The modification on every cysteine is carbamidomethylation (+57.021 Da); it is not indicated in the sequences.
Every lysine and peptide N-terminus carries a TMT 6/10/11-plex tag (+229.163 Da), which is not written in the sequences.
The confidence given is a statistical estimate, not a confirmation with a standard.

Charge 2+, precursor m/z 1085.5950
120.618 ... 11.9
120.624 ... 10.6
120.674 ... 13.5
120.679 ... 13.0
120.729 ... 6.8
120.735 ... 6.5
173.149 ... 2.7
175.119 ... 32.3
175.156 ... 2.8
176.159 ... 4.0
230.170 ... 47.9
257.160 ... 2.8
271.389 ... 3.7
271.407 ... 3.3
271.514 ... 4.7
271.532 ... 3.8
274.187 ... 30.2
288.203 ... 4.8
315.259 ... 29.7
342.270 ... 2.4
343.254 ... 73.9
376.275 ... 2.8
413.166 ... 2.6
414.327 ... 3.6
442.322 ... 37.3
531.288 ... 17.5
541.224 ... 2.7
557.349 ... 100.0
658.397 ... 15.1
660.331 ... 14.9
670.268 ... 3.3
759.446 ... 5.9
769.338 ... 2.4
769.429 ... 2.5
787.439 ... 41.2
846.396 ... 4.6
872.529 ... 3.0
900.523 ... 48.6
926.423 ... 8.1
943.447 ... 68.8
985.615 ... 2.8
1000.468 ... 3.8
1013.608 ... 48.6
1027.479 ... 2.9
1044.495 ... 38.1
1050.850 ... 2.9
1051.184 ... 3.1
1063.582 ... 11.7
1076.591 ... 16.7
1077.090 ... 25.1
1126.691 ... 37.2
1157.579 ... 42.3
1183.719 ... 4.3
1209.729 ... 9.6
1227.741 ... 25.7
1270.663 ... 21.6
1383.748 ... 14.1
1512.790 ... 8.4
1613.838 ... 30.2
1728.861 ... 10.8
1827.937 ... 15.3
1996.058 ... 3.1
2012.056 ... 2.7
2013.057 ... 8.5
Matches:
- IVDTELILTPGEEQEVR, 0.99
Modifications: only the fixed ones; Mass error: +1.0 ppm; Organism: Oceanidesulfovibrio marinus; Order not shown by the fragments: G11-E12, Q14-E15
Annotation: 557.349 [b(3)+], 343.254 [b(1)+], 943.447 [y(8)+], 900.523 [b(6)+], 1013.608 [b(7)+], 230.170 [whole tag], 1157.579 [y(10)+], 787.439 [b(5)+], 1044.495 [y(9)+], 442.322 [b(2)+], 1126.691 [b(8)+], 175.119 [y(1)+], 274.187 [y(2)+], 1613.838 [y(14)+], 315.259 [a(1)+], 1227.741 [b(9)+], 1077.090 [prec-H2O++ iso1], 1270.663 [y(11)+], 531.288 [y(4)+], 1076.591 [prec-H2O++], 1827.937 [y(16)+], 658.397 [b(4)+], 660.331 [y(5)+], 1383.748 [y(12)+], 1728.861 [y(15)+], 1209.729 [b(9)-H2O+], 1512.790 [y(13)+], 926.423 [y(8)-NH3+], 759.446 [a(5)+], 846.396 [y(7)+], 414.327 [a(2)+], 670.268 [int PGEEQE], 1996.058 [b(16)+], 872.529 [a(6)+], 257.160 [y(2)-NH3+], 985.615 [a(7)+], 541.224 [int PGEEQ], 413.166 [int PGEE], 769.429 [b(5)-H2O+]

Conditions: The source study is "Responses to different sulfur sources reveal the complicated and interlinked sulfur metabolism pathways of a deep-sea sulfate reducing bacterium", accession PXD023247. The sample comes from Oceanidesulfovibrio marinus. Sample conditions: run type: fraction series; strain: CS1; material: cells. Protein digestion was performed with trypsin. Run on Q Exactive Plus, fragmented with HCD.